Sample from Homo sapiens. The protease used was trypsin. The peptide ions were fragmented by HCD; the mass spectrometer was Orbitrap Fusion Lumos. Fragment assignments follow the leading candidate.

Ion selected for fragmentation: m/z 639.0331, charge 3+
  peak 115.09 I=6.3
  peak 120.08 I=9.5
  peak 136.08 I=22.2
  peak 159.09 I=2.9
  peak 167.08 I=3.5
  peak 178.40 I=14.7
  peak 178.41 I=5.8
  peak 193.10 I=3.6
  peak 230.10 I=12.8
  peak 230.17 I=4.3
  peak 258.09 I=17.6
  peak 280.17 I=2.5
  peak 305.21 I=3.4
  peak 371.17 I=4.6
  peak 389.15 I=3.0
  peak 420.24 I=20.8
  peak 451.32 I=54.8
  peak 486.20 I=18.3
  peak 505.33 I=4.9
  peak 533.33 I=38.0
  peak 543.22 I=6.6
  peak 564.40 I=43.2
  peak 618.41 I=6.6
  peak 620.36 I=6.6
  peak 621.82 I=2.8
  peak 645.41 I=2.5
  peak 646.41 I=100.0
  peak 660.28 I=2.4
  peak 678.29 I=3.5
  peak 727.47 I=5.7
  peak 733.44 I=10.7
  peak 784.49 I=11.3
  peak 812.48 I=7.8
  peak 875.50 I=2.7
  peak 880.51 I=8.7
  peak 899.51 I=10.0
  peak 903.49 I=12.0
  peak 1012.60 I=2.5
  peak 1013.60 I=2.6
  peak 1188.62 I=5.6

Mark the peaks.
imm(Y) 136.08
internal-PC(cam)-CO 230.10
internal-PC(cam) 258.09
tag ion 305.21
internal-LPC(cam) 371.17
internal-C(cam)LD 389.15
b1 420.24
y1 451.32
internal-PC(cam)LD 486.20
a2 505.33
b2 533.33
internal-PC(cam)LDG 543.22
y2 564.40
a3 618.41
b3 646.41
y3 727.47
y4 784.49
a5 875.50
y5 899.51
b5 903.49
y6 1012.60
y6 isotope 1013.60
b8 1188.62

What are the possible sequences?
(tmtpro)-DILPC(cam)LDGYLK(tmtpro) (0.99)